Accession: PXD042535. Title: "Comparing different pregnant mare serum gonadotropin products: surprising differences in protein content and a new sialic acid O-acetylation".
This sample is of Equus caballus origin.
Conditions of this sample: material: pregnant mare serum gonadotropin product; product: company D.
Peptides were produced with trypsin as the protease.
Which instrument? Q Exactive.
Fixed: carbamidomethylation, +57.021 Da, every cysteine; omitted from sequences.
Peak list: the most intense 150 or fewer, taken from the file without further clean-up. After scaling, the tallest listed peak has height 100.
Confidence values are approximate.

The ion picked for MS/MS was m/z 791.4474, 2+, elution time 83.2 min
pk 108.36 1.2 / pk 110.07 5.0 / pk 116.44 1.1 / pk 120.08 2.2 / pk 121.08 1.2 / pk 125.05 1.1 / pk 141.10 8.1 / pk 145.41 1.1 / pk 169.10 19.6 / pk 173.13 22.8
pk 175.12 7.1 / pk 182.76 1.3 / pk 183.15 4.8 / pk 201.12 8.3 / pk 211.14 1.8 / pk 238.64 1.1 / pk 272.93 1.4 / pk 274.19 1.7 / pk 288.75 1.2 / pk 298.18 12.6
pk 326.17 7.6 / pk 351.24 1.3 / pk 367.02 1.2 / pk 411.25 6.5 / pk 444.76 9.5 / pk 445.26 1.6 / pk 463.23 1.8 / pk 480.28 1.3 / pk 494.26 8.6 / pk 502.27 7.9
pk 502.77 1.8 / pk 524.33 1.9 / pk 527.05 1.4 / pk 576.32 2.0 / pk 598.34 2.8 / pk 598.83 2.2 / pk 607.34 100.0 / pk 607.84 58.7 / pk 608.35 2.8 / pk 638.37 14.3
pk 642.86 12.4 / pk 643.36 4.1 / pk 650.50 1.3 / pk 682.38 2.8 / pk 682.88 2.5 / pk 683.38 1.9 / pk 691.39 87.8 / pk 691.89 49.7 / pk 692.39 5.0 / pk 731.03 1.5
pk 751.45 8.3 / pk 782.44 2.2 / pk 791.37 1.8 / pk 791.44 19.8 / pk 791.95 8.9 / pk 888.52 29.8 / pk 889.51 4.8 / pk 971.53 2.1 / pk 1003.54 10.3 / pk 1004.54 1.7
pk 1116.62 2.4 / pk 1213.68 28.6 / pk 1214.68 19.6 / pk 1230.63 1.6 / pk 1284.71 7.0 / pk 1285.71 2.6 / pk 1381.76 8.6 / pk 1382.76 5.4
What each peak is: immonium H (110.07); internal PA-CO (141.10); internal PA (169.10); a2 (173.13); y1 (175.12); internal LP-CO (183.15); b2 (201.12); internal LP (211.14); y2 (274.19); b3 (298.18); internal PLD (326.17); y3 (411.25); y7++ (444.76); y7++ isotope (445.26); internal PLDH (463.23); internal PAPLD (494.26); y8++ (502.27); y8++ isotope (502.77); y4 (524.33); internal PLDHI (576.32); y10-H2O++ (598.34); y10-H2O++ isotope (598.83); y10++ (607.34); y10++ isotope (607.84); y10++ 2nd isotope (608.35); y5 (638.37); y11++ (642.86); y11++ isotope (643.36); y12-H2O++ (682.38); y12++ (691.39); y12++ isotope (691.89); y12++ 2nd isotope (692.39); y6 (751.45); p-H2O++ (782.44); p++ (791.44); p++ isotope (791.95); y7 (888.52); y7 isotope (889.51); y8 (1003.54); y9 (1116.62); y10 (1213.68); y10 isotope (1214.68); y11 (1284.71); y11 isotope (1285.71); y12 (1381.76); y12 isotope (1382.76)
Rank 1: SLPAPLDHINLHVR, 0.99
Calculated mass: 1580.8787 Da | Mass error: +1.0 ppm | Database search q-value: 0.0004 | Source protein: Maltase-glucoamylase (MGAM, A0A3Q2LDB5) | Species: Equus caballus | Observed mass: 1580.880 Da | Order not shown by the fragments: S1-L2